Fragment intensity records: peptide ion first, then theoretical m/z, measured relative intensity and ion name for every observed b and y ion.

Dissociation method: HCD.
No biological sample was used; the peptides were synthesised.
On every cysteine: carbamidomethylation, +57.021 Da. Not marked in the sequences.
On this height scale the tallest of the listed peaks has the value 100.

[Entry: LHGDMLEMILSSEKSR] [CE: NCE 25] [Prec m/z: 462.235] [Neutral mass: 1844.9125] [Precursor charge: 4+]
Product m/z | Abund % | label
:--- | :--- | :---
175.119 | 6 | y_1
251.150 | 4 | b_2
262.151 | 3 | y_2
277.623 | 3 | b_5 2+
303.664 | 4 | y_5 2+
347.180 | 25 | y_6 2+
350.859 | 5 | y_9 3+
403.722 | 73 | y_7 2+
423.199 | 12 | b_4
460.264 | 73 | y_8 2+
519.289 | 4 | y_4
525.784 | 100 | y_9 2+
554.239 | 91 | b_5
590.306 | 71 | y_10 2+
606.321 | 13 | y_5
646.848 | 11 | y_11 2+
667.323 | 38 | b_6
693.353 | 36 | y_6
796.366 | 27 | b_7
806.437 | 29 | y_7
919.521 | 4 | y_8
927.406 | 5 | b_8

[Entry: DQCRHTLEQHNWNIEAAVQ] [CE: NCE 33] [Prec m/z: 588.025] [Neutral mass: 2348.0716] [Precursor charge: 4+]
Product m/z | Abund % | label
:--- | :--- | :---
147.076 | 100 | y_1
159.095 | 4 | immonium W
244.093 | 5 | b_2
246.145 | 8 | y_2
399.669 | 1 | b_6 2+
473.878 | 2 | b_11 3+
535.904 | 3 | b_12 3+
573.918 | 28 | b_13 3+
611.613 | 7 | b_14 3+
630.346 | 2 | y_6
653.291 | 3 | b_10 2+
654.627 | 7 | b_15 3+
678.306 | 1 | b_16 3+
710.313 | 6 | b_11 2+
745.356 | 22 | y_18 3+
803.352 | 3 | b_12 2+
860.374 | 13 | b_13 2+
916.916 | 6 | b_14 2+
930.468 | 1 | y_8
981.437 | 9 | b_15 2+
1016.956 | 6 | b_16 2+
1052.474 | 3 | b_17 2+
1053.500 | 3 | y_17 2+

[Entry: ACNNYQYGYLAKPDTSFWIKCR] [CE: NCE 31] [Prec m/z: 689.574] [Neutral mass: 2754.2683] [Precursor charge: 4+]
Product m/z | Abund % | label
:--- | :--- | :---
175.119 | 10 | y_1
232.075 | 85 | b_2
288.668 | 5 | y_4 2+
335.150 | 11 | y_2
346.118 | 9 | b_3
381.708 | 17 | y_5 2+
455.242 | 6 | y_6 2+
460.161 | 12 | b_4
463.245 | 34 | y_3
479.915 | 4 | y_11 3+
498.758 | 3 | y_7 2+
503.594 | 3 | y_12 3+
541.289 | 10 | y_13 3+
549.282 | 19 | y_8 2+
576.329 | 32 | y_4
595.643 | 6 | y_14 3+
614.650 | 26 | y_15 3+
623.224 | 11 | b_5
655.322 | 100 | y_10 2+
669.005 | 43 | y_16 3+
711.691 | 18 | y_17 3+
719.369 | 31 | y_11 2+
751.283 | 3 | b_6
754.888 | 38 | y_12 2+
762.408 | 25 | y_5
766.045 | 19 | y_18 3+
804.060 | 11 | y_19 3+
807.716 | 4 | b_20 3+
811.430 | 29 | y_13 2+
842.074 | 13 | y_20 3+
892.961 | 12 | y_14 2+
909.476 | 7 | y_6
921.472 | 61 | y_15 2+
996.508 | 5 | y_7
1003.004 | 60 | y_16 2+
1067.033 | 25 | y_17 2+
1097.556 | 6 | y_8
1148.565 | 12 | y_18 2+
1211.070 | 5 | b_20 2+
1212.583 | 5 | y_9
1309.636 | 43 | y_10
1437.731 | 5 | y_11
1508.768 | 3 | y_12

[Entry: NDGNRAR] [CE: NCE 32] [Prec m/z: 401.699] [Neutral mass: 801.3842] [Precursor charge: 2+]
Product m/z | Abund % | label
:--- | :--- | :---
175.119 | 20 | y_1
230.077 | 5 | b_2
246.156 | 7 | y_2
258.654 | 1 | y_4 2+
287.164 | 100 | y_5 2+
344.678 | 3 | y_6 2+
557.243 | 2 | b_5
573.322 | 2 | y_5
628.280 | 2 | b_6